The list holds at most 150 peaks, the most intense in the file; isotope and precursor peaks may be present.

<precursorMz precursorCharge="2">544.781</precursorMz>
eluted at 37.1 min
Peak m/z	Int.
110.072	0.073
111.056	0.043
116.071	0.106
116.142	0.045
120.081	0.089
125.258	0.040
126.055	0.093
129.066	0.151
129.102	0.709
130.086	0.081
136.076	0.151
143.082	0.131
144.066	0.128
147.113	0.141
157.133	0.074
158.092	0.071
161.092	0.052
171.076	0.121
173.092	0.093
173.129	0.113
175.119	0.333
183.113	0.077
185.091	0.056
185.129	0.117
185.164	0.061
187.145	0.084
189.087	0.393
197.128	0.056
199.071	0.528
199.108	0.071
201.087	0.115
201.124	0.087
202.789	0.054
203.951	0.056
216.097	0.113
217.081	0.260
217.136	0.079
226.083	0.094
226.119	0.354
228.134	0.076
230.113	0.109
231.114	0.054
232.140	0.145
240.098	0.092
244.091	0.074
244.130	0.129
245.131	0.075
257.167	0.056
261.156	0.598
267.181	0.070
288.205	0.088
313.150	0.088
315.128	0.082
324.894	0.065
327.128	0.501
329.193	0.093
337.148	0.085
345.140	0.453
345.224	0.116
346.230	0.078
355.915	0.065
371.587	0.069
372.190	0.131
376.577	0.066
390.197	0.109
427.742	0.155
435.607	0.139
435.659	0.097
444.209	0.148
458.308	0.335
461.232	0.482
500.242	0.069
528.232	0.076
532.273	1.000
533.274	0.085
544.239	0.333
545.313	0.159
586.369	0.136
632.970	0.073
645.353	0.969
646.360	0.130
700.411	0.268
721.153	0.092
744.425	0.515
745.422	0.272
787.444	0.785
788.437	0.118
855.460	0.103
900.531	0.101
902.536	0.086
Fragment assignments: y1-H2O+ 129.102 | y1-NH3+ 130.086 | AA internal 143.082 | y1+ 147.113 | LA-CO internal 157.133 | AE-CO internal 173.092 | LA internal 185.129 | a2+ 189.087 | b2-H2O+ 199.071 | AE internal 201.087 | EN-CO internal 216.097 | b2+ 217.081 | EN-H2O internal 226.083 | QV internal 228.134 | TQ internal 230.113 | EN internal 244.091 | y2-NH3+ 244.130 | y2+ 261.156 | AEN internal 315.128 | b3-H2O+ 327.128 | b3+ 345.140 | y3-H2O+ 372.190 | y3+ 390.197 | y8-H2O++ 427.742 | b4+ 444.209 | y4+ 461.232 | y5+ 532.273 | y5+ M+1 533.274 | y6+ 645.353 | y6+ M+1 646.360 | y7+ 744.425 | y7+ M+1 745.422 | y8-NH3+ 855.460
Leading candidate: DTQVLAAENK (confidence 99%)
PTMs: none; Elemental formula: C45H77N13O18; Monoisotopic mass: 1087.5510 Da; Share of listed intensity explained: 57%; Neutral mass: 1087.547 Da; Residues the ladder does not order: D1-T2

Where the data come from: Sample origin: Homo sapiens. The method of fragmentation was HCD.